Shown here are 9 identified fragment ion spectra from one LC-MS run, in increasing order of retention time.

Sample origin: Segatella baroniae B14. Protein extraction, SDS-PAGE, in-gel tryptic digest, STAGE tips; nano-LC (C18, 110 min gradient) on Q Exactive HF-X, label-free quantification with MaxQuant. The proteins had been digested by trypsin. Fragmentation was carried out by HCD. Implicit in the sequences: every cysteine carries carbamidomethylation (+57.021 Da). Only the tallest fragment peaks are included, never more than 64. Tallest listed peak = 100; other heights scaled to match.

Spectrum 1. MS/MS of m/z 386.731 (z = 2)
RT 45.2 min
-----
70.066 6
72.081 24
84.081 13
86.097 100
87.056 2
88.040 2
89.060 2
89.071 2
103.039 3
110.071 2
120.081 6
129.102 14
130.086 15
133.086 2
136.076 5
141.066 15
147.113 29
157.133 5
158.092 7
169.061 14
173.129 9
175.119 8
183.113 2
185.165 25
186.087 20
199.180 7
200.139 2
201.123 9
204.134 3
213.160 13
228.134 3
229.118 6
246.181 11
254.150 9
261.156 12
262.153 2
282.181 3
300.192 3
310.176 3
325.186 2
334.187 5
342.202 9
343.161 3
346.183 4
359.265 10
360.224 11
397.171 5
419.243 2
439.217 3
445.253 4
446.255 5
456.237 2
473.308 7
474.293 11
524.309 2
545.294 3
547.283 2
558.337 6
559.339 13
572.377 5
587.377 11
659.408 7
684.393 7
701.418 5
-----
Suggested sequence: ANLDLVK [very high]
Labelled peaks:
-----
70.066 6 "unknown"
72.081 24 "immonium V"
84.081 13 "immonium K-NH3"
86.097 100 "immonium L/I"
87.056 2 "immonium N"
88.040 2 "immonium D"
89.060 2 "unknown"
89.071 2 "unknown"
103.039 3 "unknown"
110.071 2 "unknown"
120.081 6 "unknown"
129.102 14 "y1-H2O"
130.086 15 "y1-NH3"
133.086 2 "unknown"
136.076 5 "unknown"
141.066 15 "unknown"
147.113 29 "y1"
157.133 5 "unknown"
158.092 7 "a2"
169.061 14 "b2-NH3"
173.129 9 "unknown"
175.119 8 "unknown"
183.113 2 "unknown"
185.165 25 "int LV-CO"
186.087 20 "b2"
199.180 7 "unknown"
200.139 2 "int NL-CO"
201.123 9 "int LD-CO"
204.134 3 "unknown"
213.160 13 "int LV"
228.134 3 "int NL"
229.118 6 "int LD"
246.181 11 "y2"
254.150 9 "unknown"
261.156 12 "unknown"
262.153 2 "unknown"
282.181 3 "unknown"
300.192 3 "unknown"
310.176 3 "unknown"
325.186 2 "unknown"
334.187 5 "unknown"
342.202 9 "int LDL"
343.161 3 "int NLD"
346.183 4 "unknown"
359.265 10 "y3"
360.224 11 "unknown"
397.171 5 "b4-NH3"
419.243 2 "unknown"
439.217 3 "unknown"
445.253 4 "unknown"
446.255 5 "unknown"
456.237 2 "unknown"
473.308 7 "unknown"
474.293 11 "y4"
524.309 2 "unknown"
545.294 3 "unknown"
547.283 2 "unknown"
558.337 6 "unknown"
559.339 13 "unknown"
572.377 5 "unknown"
587.377 11 "y5"
659.408 7 "unknown"
684.393 7 "y6-NH3"
701.418 5 "y6"
-----

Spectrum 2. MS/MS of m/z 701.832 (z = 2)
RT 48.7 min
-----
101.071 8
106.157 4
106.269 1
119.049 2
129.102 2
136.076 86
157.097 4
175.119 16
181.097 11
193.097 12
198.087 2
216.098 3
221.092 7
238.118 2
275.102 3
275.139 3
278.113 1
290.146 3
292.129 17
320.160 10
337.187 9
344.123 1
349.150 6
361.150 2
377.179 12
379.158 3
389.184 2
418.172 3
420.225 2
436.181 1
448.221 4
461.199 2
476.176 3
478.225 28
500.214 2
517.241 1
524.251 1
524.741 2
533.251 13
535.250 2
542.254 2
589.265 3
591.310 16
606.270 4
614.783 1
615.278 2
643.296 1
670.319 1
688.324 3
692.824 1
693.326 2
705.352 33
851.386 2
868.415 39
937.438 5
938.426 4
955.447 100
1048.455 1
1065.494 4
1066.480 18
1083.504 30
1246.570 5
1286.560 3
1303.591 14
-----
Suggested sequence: VGYQSYNLTSDR [very high]
Labelled peaks:
-----
101.071 8 "immonium Q"
106.157 4 "unknown"
106.269 1 "unknown"
119.049 2 "unknown"
129.102 2 "a2"
136.076 86 "immonium Y"
157.097 4 "b2"
175.119 16 "y1"
181.097 11 "unknown"
193.097 12 "int GY-CO"
198.087 2 "int QS-H2O"
216.098 3 "int QS"
221.092 7 "int GY"
238.118 2 "unknown"
275.102 3 "unknown"
275.139 3 "unknown"
278.113 1 "int YN"
290.146 3 "y2"
292.129 17 "int YQ"
320.160 10 "b3"
337.187 9 "unknown"
344.123 1 "unknown"
349.150 6 "int GYQ"
361.150 2 "int YQS-H2O"
377.179 12 "y3"
379.158 3 "int YQS"
389.184 2 "unknown"
418.172 3 "unknown"
420.225 2 "a4"
436.181 1 "int GYQS"
448.221 4 "b4"
461.199 2 "y4-NH3"
476.176 3 "unknown"
478.225 28 "y4"
500.214 2 "unknown"
517.241 1 "b5-H2O"
524.251 1 "unknown"
524.741 2 "unknown"
533.251 13 "y9-H2O++"
535.250 2 "b5"
542.254 2 "y9++"
589.265 3 "unknown"
591.310 16 "y5"
606.270 4 "unknown"
614.783 1 "y10-H2O++"
615.278 2 "y10-NH3++"
643.296 1 "y11-H2O++"
670.319 1 "unknown"
688.324 3 "y6-NH3"
692.824 1 "prec-H2O++"
693.326 2 "prec-NH3++"
705.352 33 "y6"
851.386 2 "y7-NH3"
868.415 39 "y7"
937.438 5 "y8-H2O"
938.426 4 "y8-NH3"
955.447 100 "y8"
1048.455 1 "unknown"
1065.494 4 "y9-H2O"
1066.480 18 "y9-NH3"
1083.504 30 "y9"
1246.570 5 "y10"
1286.560 3 "y11-NH3"
1303.591 14 "y11"
-----

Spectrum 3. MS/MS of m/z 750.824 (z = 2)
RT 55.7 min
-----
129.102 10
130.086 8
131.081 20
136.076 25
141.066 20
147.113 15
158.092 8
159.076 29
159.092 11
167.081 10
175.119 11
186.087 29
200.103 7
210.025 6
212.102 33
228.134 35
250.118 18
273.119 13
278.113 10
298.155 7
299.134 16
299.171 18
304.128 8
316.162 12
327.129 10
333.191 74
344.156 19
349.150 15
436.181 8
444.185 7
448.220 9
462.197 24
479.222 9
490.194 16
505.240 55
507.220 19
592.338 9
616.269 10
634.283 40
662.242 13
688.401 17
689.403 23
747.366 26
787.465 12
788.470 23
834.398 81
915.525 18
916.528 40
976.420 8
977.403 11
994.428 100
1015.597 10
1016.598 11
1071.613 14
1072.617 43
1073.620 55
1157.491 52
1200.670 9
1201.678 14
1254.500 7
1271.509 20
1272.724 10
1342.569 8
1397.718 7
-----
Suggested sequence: ASANYCSLEGDWK [very high]
Labelled peaks:
-----
129.102 10 "y1-H2O"
130.086 8 "y1-NH3"
131.081 20 "a2"
136.076 25 "immonium Y"
141.066 20 "b2-H2O"
147.113 15 "y1"
158.092 8 "int AN-CO"
159.076 29 "b2"
159.092 11 "immonium W"
167.081 10 "unknown"
175.119 11 "unknown"
186.087 29 "int AN"
200.103 7 "unknown"
210.025 6 "unknown"
212.102 33 "b3-H2O"
228.134 35 "unknown"
250.118 18 "int NY-CO"
273.119 13 "int SAN"
278.113 10 "int NY"
298.155 7 "unknown"
299.134 16 "unknown"
299.171 18 "unknown"
304.128 8 "unknown"
316.162 12 "y2-NH3"
327.129 10 "b4-NH3"
333.191 74 "y2"
344.156 19 "b4"
349.150 15 "int ANY"
436.181 8 "int SANY"
444.185 7 "unknown"
448.220 9 "y3"
462.197 24 "unknown"
479.222 9 "a5"
490.194 16 "b5-NH3"
505.240 55 "y4"
507.220 19 "b5"
592.338 9 "unknown"
616.269 10 "y5-H2O"
634.283 40 "y5"
662.242 13 "unknown"
688.401 17 "unknown"
689.403 23 "unknown"
747.366 26 "y6"
787.465 12 "unknown"
788.470 23 "unknown"
834.398 81 "y7"
915.525 18 "unknown"
916.528 40 "unknown"
976.420 8 "y8-H2O"
977.403 11 "y8-NH3"
994.428 100 "y8"
1015.597 10 "unknown"
1016.598 11 "unknown"
1071.613 14 "unknown"
1072.617 43 "unknown"
1073.620 55 "unknown"
1157.491 52 "y9"
1200.670 9 "unknown"
1201.678 14 "unknown"
1254.500 7 "y10-NH3"
1271.509 20 "unknown"
1272.724 10 "unknown"
1342.569 8 "y11"
1397.718 7 "unknown"
-----
Probable co-eluting peptide: LNAQGVQVSEVVVR, charge 2, m/z 749.42; its peaks: 175.119 [y1], 228.134 [b2], 299.171 [b3], 688.401 [y6], 787.465 [y7], 915.525 [y8], 1071.613 [y10]

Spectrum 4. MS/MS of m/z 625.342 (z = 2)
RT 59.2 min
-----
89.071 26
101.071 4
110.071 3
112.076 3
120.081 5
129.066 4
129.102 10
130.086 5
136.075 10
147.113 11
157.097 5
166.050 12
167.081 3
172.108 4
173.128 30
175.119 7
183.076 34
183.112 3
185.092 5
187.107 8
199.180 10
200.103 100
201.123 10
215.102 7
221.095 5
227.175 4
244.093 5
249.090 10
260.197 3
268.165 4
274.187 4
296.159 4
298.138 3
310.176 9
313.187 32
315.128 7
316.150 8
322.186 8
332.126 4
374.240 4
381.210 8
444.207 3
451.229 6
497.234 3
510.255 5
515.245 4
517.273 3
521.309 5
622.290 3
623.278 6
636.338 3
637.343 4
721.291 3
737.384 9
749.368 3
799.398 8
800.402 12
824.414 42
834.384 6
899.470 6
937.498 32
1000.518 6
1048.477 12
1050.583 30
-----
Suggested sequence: AQLLSLNEAYK [very high]
Labelled peaks:
-----
89.071 26 "unknown"
101.071 4 "immonium Q"
110.071 3 "unknown"
112.076 3 "unknown"
120.081 5 "unknown"
129.066 4 "unknown"
129.102 10 "y1-H2O"
130.086 5 "y1-NH3"
136.075 10 "immonium Y"
147.113 11 "y1"
157.097 5 "unknown"
166.050 12 "unknown"
167.081 3 "unknown"
172.108 4 "a2"
173.128 30 "int LS-CO"
175.119 7 "unknown"
183.076 34 "b2-NH3"
183.112 3 "int LS-H2O"
185.092 5 "unknown"
187.107 8 "unknown"
199.180 10 "int LL-CO"
200.103 100 "b2"
201.123 10 "int LS"
215.102 7 "unknown"
221.095 5 "unknown"
227.175 4 "int LL"
244.093 5 "int NE"
249.090 10 "unknown"
260.197 3 "unknown"
268.165 4 "unknown"
274.187 4 "unknown"
296.159 4 "b3-NH3"
298.138 3 "unknown"
310.176 9 "y2"
313.187 32 "b3"
315.128 7 "int NEA"
316.150 8 "unknown"
322.186 8 "unknown"
332.126 4 "unknown"
374.240 4 "unknown"
381.210 8 "y3"
444.207 3 "int SLNE"
451.229 6 "unknown"
497.234 3 "unknown"
510.255 5 "y4"
515.245 4 "unknown"
517.273 3 "unknown"
521.309 5 "unknown"
622.290 3 "unknown"
623.278 6 "unknown"
636.338 3 "unknown"
637.343 4 "unknown"
721.291 3 "unknown"
737.384 9 "y6"
749.368 3 "unknown"
799.398 8 "unknown"
800.402 12 "unknown"
824.414 42 "y7"
834.384 6 "unknown"
899.470 6 "unknown"
937.498 32 "y8"
1000.518 6 "unknown"
1048.477 12 "unknown"
1050.583 30 "y9"
-----
Probable co-eluting peptide: M(+15.99)TTVYDFNLK, charge 2, m/z 624.30; its peaks: 249.090 [b2], 260.197 [y2], 374.240 [y3], 521.309 [y4], 636.338 [y5], 799.398 [y6]

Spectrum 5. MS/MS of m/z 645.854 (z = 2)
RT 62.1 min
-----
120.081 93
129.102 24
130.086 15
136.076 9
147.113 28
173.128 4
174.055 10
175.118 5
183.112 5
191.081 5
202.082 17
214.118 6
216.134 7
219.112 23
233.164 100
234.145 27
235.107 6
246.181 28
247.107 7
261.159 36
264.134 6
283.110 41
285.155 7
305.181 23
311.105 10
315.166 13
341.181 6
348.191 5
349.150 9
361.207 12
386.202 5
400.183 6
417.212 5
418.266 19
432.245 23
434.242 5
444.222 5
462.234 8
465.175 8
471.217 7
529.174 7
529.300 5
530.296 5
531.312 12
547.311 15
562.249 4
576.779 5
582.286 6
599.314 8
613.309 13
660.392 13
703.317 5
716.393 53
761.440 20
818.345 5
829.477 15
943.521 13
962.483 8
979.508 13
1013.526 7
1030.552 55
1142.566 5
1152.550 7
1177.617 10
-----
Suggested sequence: IFSNLANVADVK [very high]
Labelled peaks:
-----
120.081 93 "immonium F"
129.102 24 "y1-H2O"
130.086 15 "y1-NH3"
136.076 9 "unknown"
147.113 28 "y1"
173.128 4 "unknown"
174.055 10 "unknown"
175.118 5 "unknown"
183.112 5 "unknown"
191.081 5 "unknown"
202.082 17 "int SN"
214.118 6 "int NV"
216.134 7 "unknown"
219.112 23 "unknown"
233.164 100 "a2"
234.145 27 "unknown"
235.107 6 "int FS"
246.181 28 "y2"
247.107 7 "unknown"
261.159 36 "b2"
264.134 6 "unknown"
283.110 41 "unknown"
285.155 7 "int ANV"
305.181 23 "unknown"
311.105 10 "unknown"
315.166 13 "int SNL"
341.181 6 "unknown"
348.191 5 "b3"
349.150 9 "int FSN"
361.207 12 "y3"
386.202 5 "int SNLA"
400.183 6 "int NVAD"
417.212 5 "unknown"
418.266 19 "unknown"
432.245 23 "y4"
434.242 5 "a4"
444.222 5 "b4-H2O"
462.234 8 "b4"
465.175 8 "unknown"
471.217 7 "unknown"
529.174 7 "unknown"
529.300 5 "unknown"
530.296 5 "unknown"
531.312 12 "y5"
547.311 15 "unknown"
562.249 4 "unknown"
576.779 5 "unknown"
582.286 6 "unknown"
599.314 8 "unknown"
613.309 13 "unknown"
660.392 13 "unknown"
703.317 5 "unknown"
716.393 53 "y7"
761.440 20 "unknown"
818.345 5 "unknown"
829.477 15 "y8"
943.521 13 "y9"
962.483 8 "unknown"
979.508 13 "unknown"
1013.526 7 "y10-NH3"
1030.552 55 "y10"
1142.566 5 "unknown"
1152.550 7 "unknown"
1177.617 10 "y11"
-----

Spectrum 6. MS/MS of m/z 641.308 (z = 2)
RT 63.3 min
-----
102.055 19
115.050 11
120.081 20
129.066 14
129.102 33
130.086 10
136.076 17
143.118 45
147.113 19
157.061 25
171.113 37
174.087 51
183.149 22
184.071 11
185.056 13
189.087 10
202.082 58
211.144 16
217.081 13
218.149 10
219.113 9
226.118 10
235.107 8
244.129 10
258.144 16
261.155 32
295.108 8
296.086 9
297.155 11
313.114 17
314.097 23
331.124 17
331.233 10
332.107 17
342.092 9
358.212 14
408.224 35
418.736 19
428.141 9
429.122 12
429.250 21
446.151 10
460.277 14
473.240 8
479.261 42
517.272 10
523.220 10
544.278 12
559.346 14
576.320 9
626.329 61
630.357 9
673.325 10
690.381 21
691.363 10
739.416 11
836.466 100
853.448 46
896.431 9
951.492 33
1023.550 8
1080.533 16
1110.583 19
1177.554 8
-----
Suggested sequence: NSEDPIFAFNK [very high]
Labelled peaks:
-----
102.055 19 "immonium E"
115.050 11 "unknown"
120.081 20 "immonium F"
129.066 14 "unknown"
129.102 33 "y1-H2O"
130.086 10 "y1-NH3"
136.076 17 "unknown"
143.118 45 "unknown"
147.113 19 "y1"
157.061 25 "unknown"
171.113 37 "unknown"
174.087 51 "a2"
183.149 22 "int PI-CO"
184.071 11 "b2-H2O"
185.056 13 "b2-NH3"
189.087 10 "int SE-CO"
202.082 58 "b2"
211.144 16 "int PI"
217.081 13 "int SE"
218.149 10 "unknown"
219.113 9 "int FA"
226.118 10 "unknown"
235.107 8 "unknown"
244.129 10 "y2-NH3"
258.144 16 "unknown"
261.155 32 "y2"
295.108 8 "unknown"
296.086 9 "unknown"
297.155 11 "unknown"
313.114 17 "b3-H2O"
314.097 23 "b3-NH3"
331.124 17 "b3"
331.233 10 "unknown"
332.107 17 "int SED"
342.092 9 "unknown"
358.212 14 "int PIF"
408.224 35 "y3"
418.736 19 "y7++"
428.141 9 "b4-H2O"
429.122 12 "b4-NH3"
429.250 21 "int PIFA"
446.151 10 "b4"
460.277 14 "unknown"
473.240 8 "int DPIF"
479.261 42 "y4"
517.272 10 "unknown"
523.220 10 "unknown"
544.278 12 "unknown"
559.346 14 "unknown"
576.320 9 "int PIFAF"
626.329 61 "y5"
630.357 9 "unknown"
673.325 10 "unknown"
690.381 21 "unknown"
691.363 10 "unknown"
739.416 11 "y6"
836.466 100 "y7"
853.448 46 "unknown"
896.431 9 "unknown"
951.492 33 "y8"
1023.550 8 "unknown"
1080.533 16 "y9"
1110.583 19 "unknown"
1177.554 8 "unknown"
-----
Probable co-eluting peptide: VASGIYMVEIAK, charge 2, m/z 640.85; its peaks: 171.113 [b2], 218.149 [y2], 258.144 [b3], 331.233 [y3], 460.277 [y4], 559.346 [y5], 690.381 [y6], 853.448 [y7], 1023.550 [y9], 1110.583 [y10]

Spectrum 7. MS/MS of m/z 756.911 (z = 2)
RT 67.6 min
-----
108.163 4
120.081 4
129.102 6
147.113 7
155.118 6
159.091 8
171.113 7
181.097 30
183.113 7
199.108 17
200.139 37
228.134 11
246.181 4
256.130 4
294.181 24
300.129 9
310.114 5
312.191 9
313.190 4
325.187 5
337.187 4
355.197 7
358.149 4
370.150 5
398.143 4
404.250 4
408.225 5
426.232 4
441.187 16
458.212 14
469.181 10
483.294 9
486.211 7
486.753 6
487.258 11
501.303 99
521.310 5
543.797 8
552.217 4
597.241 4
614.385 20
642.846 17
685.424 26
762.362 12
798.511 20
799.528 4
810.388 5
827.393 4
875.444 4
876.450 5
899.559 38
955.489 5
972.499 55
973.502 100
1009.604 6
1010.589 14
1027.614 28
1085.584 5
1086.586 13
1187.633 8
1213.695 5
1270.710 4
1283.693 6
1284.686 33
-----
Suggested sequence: AGNGWQTLALPGTVK [very high]
Labelled peaks:
-----
108.163 4 "unknown"
120.081 4 "unknown"
129.102 6 "y1-H2O"
147.113 7 "y1"
155.118 6 "unknown"
159.091 8 "immonium W"
171.113 7 "unknown"
181.097 30 "unknown"
183.113 7 "unknown"
199.108 17 "unknown"
200.139 37 "unknown"
228.134 11 "unknown"
246.181 4 "y2"
256.130 4 "int PGT"
294.181 24 "unknown"
300.129 9 "b4"
310.114 5 "unknown"
312.191 9 "unknown"
313.190 4 "unknown"
325.187 5 "unknown"
337.187 4 "unknown"
355.197 7 "int PGTV"
358.149 4 "int NGW"
370.150 5 "unknown"
398.143 4 "unknown"
404.250 4 "y4"
408.225 5 "unknown"
426.232 4 "unknown"
441.187 16 "unknown"
458.212 14 "a5"
469.181 10 "b5-NH3"
483.294 9 "y5-H2O"
486.211 7 "b5"
486.753 6 "unknown"
487.258 11 "unknown"
501.303 99 "y5"
521.310 5 "unknown"
543.797 8 "unknown"
552.217 4 "unknown"
597.241 4 "b6-NH3"
614.385 20 "y6"
642.846 17 "unknown"
685.424 26 "y7"
762.362 12 "unknown"
798.511 20 "y8"
799.528 4 "unknown"
810.388 5 "b8-H2O"
827.393 4 "unknown"
875.444 4 "unknown"
876.450 5 "unknown"
899.559 38 "y9"
955.489 5 "unknown"
972.499 55 "unknown"
973.502 100 "unknown"
1009.604 6 "y10-H2O"
1010.589 14 "y10-NH3"
1027.614 28 "y10"
1085.584 5 "unknown"
1086.586 13 "unknown"
1187.633 8 "unknown"
1213.695 5 "y11"
1270.710 4 "y12"
1283.693 6 "unknown"
1284.686 33 "unknown"
-----
Probable co-eluting peptide: NLPTLPIGNSDELK, charge 2, m/z 755.91; its peaks: 228.134 [b2], 325.187 [b3], 426.232 [b4], 762.362 [y7], 875.444 [y8], 972.499 [y9], 1085.584 [y10]

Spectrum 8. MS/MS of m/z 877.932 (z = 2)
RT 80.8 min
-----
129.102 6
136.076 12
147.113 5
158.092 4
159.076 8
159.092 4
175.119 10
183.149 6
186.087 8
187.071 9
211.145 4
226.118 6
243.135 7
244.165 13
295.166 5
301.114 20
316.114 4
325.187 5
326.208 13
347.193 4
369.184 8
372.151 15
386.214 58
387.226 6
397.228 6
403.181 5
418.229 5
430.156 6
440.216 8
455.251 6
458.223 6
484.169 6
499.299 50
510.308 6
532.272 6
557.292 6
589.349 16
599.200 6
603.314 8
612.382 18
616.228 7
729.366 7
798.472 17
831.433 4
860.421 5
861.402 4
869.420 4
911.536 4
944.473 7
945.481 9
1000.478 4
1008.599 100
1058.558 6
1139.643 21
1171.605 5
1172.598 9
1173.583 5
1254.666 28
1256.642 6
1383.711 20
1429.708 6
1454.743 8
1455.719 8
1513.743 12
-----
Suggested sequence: DANAEDMPLWILPNR [very high]
Labelled peaks:
-----
129.102 6 "unknown"
136.076 12 "unknown"
147.113 5 "unknown"
158.092 4 "y1-NH3"
159.076 8 "a2"
159.092 4 "immonium W"
175.119 10 "y1"
183.149 6 "int PL-CO"
186.087 8 "int AN"
187.071 9 "b2"
211.145 4 "int PL"
226.118 6 "unknown"
243.135 7 "unknown"
244.165 13 "unknown"
295.166 5 "unknown"
301.114 20 "b3"
316.114 4 "int AED"
325.187 5 "int LPN"
326.208 13 "unknown"
347.193 4 "unknown"
369.184 8 "y3-NH3"
372.151 15 "b4"
386.214 58 "y3"
387.226 6 "unknown"
397.228 6 "unknown"
403.181 5 "unknown"
418.229 5 "unknown"
430.156 6 "int NAED"
440.216 8 "unknown"
455.251 6 "unknown"
458.223 6 "unknown"
484.169 6 "b5-NH3"
499.299 50 "y4"
510.308 6 "int PLWI"
532.272 6 "unknown"
557.292 6 "unknown"
589.349 16 "unknown"
599.200 6 "b6-NH3"
603.314 8 "unknown"
612.382 18 "y5"
616.228 7 "b6"
729.366 7 "unknown"
798.472 17 "unknown"
831.433 4 "unknown"
860.421 5 "unknown"
861.402 4 "unknown"
869.420 4 "prec-NH3++"
911.536 4 "y7"
944.473 7 "unknown"
945.481 9 "unknown"
1000.478 4 "unknown"
1008.599 100 "y8"
1058.558 6 "unknown"
1139.643 21 "y9"
1171.605 5 "unknown"
1172.598 9 "unknown"
1173.583 5 "unknown"
1254.666 28 "y10"
1256.642 6 "unknown"
1383.711 20 "y11"
1429.708 6 "unknown"
1454.743 8 "y12"
1455.719 8 "unknown"
1513.743 12 "unknown"
-----

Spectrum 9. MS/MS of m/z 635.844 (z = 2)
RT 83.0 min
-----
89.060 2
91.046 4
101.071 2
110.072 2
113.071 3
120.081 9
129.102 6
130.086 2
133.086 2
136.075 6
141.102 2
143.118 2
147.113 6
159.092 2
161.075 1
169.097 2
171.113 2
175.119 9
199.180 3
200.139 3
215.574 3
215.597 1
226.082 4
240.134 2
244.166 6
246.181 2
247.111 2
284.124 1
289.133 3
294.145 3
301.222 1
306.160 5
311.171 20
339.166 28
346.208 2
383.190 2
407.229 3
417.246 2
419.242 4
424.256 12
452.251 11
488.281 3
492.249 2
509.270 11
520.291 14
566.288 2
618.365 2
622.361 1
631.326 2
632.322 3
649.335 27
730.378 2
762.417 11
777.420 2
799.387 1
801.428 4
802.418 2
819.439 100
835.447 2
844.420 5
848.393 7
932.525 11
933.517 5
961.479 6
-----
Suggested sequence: (-17.03)-QNLIGLETIMR [very high]
Labelled peaks:
-----
89.060 2 "unknown"
91.046 4 "unknown"
101.071 2 "immonium Q"
110.072 2 "unknown"
113.071 3 "unknown"
120.081 9 "unknown"
129.102 6 "unknown"
130.086 2 "unknown"
133.086 2 "unknown"
136.075 6 "unknown"
141.102 2 "unknown"
143.118 2 "int IG-CO"
147.113 6 "unknown"
159.092 2 "unknown"
161.075 1 "unknown"
169.097 2 "unknown"
171.113 2 "int IG"
175.119 9 "y1"
199.180 3 "unknown"
200.139 3 "unknown"
215.574 3 "unknown"
215.597 1 "unknown"
226.082 4 "b2"
240.134 2 "unknown"
244.166 6 "unknown"
246.181 2 "unknown"
247.111 2 "unknown"
284.124 1 "unknown"
289.133 3 "y2-NH3"
294.145 3 "unknown"
301.222 1 "unknown"
306.160 5 "y2"
311.171 20 "a3"
339.166 28 "b3"
346.208 2 "unknown"
383.190 2 "unknown"
407.229 3 "unknown"
417.246 2 "unknown"
419.242 4 "y3"
424.256 12 "a4"
452.251 11 "b4"
488.281 3 "unknown"
492.249 2 "b5-NH3"
509.270 11 "b5"
520.291 14 "y4"
566.288 2 "unknown"
618.365 2 "unknown"
622.361 1 "b6"
631.326 2 "y5-H2O"
632.322 3 "unknown"
649.335 27 "y5"
730.378 2 "unknown"
762.417 11 "y6"
777.420 2 "unknown"
799.387 1 "unknown"
801.428 4 "y7-H2O"
802.418 2 "y7-NH3"
819.439 100 "y7"
835.447 2 "unknown"
844.420 5 "unknown"
848.393 7 "unknown"
932.525 11 "y8"
933.517 5 "unknown"
961.479 6 "unknown"
-----